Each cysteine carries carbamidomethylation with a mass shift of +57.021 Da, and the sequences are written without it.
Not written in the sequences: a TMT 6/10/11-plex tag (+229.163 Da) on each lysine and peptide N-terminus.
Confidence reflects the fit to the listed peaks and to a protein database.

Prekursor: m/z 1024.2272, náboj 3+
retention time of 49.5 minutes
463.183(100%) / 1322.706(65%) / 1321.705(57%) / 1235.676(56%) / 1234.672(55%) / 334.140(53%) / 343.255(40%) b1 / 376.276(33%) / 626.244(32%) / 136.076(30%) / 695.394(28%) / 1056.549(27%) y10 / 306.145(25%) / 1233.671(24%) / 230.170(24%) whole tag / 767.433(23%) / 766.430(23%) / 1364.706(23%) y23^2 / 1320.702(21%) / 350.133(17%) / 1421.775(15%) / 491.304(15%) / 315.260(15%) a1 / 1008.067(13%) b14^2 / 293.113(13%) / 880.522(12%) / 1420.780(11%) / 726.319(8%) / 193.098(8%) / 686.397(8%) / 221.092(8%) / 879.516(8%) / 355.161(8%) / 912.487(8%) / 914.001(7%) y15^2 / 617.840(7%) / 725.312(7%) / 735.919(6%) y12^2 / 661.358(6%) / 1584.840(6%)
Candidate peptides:
  IPLFNTDVDNLEGKPPPVFASEGR: 0.60
  another sequence or form: 0.40
Precursor neutral mass: 3069.660 Da

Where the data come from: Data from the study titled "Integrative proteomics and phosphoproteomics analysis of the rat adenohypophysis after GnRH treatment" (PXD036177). The sample under study is from Rattus norvegicus. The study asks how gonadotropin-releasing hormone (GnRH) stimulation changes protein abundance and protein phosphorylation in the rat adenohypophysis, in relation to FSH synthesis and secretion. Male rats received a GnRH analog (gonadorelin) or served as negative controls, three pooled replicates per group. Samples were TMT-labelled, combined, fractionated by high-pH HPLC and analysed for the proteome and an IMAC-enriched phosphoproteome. Sample conditions: material: adenohypophysis; multiplexed conditions: negative control and GnRH (gonadorelin) treated. Proteins were proteolysed with trypsin. The spectra come from Q Exactive HF, and fragmentation was by HCD.